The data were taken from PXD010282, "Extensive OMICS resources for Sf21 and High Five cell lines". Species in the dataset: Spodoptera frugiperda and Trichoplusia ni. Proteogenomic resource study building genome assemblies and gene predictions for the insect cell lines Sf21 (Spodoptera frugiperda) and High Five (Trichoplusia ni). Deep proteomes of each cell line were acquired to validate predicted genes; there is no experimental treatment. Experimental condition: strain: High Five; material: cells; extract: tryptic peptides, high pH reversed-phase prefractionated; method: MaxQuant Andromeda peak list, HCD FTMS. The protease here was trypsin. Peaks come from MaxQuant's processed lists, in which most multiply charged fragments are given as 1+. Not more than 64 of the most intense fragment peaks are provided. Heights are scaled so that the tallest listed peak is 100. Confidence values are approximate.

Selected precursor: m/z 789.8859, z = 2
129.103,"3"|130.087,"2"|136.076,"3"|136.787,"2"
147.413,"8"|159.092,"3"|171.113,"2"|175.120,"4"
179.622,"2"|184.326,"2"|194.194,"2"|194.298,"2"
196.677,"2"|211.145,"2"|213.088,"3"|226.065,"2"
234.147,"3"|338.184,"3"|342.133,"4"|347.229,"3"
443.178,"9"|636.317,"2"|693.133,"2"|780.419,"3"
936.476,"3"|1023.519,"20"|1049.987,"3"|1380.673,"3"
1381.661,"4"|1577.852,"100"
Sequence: TPDELSNTTSWLSK
Confidence: probable
Lower-ranked matches: none
PTMs: none
Elemental formula: C68H107N17O26
Precursor error: -0.0 ppm
Explained intensity: 27%
Backbone bonds with an ion: 6 of 13
Protein: 39S ribosomal protein L28, mitochondrial (LOC113508020, A0A7E5X0T5)
Neutral mass: 1577.757 Da
Order taken from the database: T1-P2, D3-E4, N7-W11, S13-K14
Ion assignments:
y1-H2O 129.103
y1-NH3 130.087
immonium W 159.092
a2 171.113
y2 234.147
int PDE 342.133
y3 347.229
b4 443.178
y8 936.476
y9 1023.519
y12 1380.673